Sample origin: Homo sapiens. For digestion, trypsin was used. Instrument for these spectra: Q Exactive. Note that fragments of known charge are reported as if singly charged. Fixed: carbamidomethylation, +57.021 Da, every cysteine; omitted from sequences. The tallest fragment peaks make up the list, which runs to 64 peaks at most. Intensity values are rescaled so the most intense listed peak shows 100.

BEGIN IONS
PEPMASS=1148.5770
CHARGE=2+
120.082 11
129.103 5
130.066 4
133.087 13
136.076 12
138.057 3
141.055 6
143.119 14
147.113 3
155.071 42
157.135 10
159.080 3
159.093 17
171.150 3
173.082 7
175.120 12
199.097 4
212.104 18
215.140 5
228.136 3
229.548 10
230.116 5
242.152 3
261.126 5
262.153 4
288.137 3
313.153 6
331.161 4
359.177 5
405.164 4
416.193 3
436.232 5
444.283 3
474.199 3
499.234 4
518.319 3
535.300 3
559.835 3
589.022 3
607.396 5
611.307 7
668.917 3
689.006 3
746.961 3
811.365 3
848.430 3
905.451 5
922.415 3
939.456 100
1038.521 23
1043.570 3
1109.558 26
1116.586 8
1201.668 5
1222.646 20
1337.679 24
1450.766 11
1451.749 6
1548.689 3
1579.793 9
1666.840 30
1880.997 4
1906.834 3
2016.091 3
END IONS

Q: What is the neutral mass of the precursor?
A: (m/z − 1.00728) × 2 = 2295.139 Da.

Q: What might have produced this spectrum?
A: WTQTLSELDLAVPFCVNFR - very high, 99%

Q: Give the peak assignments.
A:
* 175.120 = y1
* 436.232 = y3
* 535.300 = y4
* 939.456 = y7
* 1038.521 = y8
* 1109.558 = y9
* 1222.646 = y10
* 1337.679 = y11
* 1450.766 = y12
* 1579.793 = y13
* 1666.840 = y14
* 288.137 = b2
* 416.193 = b3
* 922.415 = y7-NH3
* 499.234 = b4-H2O
* 212.104 = internal-TQ-H2O
* 215.140 = internal-TL
* 230.116 = internal-TQ
* 313.153 = internal-TQT-H2O
* 331.161 = internal-TQT
* 405.164 = internal-PFC
* 120.082 = imm(F)
* 159.093 = imm(W)